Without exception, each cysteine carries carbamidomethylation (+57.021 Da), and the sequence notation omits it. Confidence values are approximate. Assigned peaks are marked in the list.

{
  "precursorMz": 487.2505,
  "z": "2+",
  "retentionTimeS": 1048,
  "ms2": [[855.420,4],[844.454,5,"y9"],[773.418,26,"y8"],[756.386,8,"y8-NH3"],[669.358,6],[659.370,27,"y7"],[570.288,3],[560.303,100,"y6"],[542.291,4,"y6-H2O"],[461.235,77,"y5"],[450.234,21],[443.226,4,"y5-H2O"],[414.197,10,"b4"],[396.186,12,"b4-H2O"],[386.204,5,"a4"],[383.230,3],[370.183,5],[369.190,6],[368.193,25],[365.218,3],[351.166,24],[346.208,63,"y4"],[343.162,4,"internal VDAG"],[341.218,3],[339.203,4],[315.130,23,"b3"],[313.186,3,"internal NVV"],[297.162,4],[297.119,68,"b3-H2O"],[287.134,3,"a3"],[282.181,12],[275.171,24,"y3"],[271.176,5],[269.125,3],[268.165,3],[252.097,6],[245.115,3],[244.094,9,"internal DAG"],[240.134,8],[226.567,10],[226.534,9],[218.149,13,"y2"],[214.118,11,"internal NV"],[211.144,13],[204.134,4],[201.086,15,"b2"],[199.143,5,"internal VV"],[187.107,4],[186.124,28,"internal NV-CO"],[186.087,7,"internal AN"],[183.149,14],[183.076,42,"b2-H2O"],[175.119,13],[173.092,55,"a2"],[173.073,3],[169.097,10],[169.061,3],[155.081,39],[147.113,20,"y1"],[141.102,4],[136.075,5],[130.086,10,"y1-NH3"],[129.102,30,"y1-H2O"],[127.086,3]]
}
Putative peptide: EANVVDAGAK, 0.99
Mods: none
Formula: C40H68N12O16
Calculated mass: 972.4876 Da
Mass error: -1.2 ppm
Cleavages seen: 9 of 9
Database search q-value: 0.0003
Source protein: DAK2 domain-containing protein (CBS1_08250, A0ABX5QTW3)
Position in protein: 179-188
Protein's organism: Fervidobacterium changbaicum
Precursor neutral mass: 972.486 Da
Residues the ladder does not order: none

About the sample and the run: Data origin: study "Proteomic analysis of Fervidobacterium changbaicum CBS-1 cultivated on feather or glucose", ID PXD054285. The biological material was derived from Fervidobacterium changbaicum. Peptides were generated by digestion with trypsin. Mass spectrometer used: Orbitrap Exploris 480.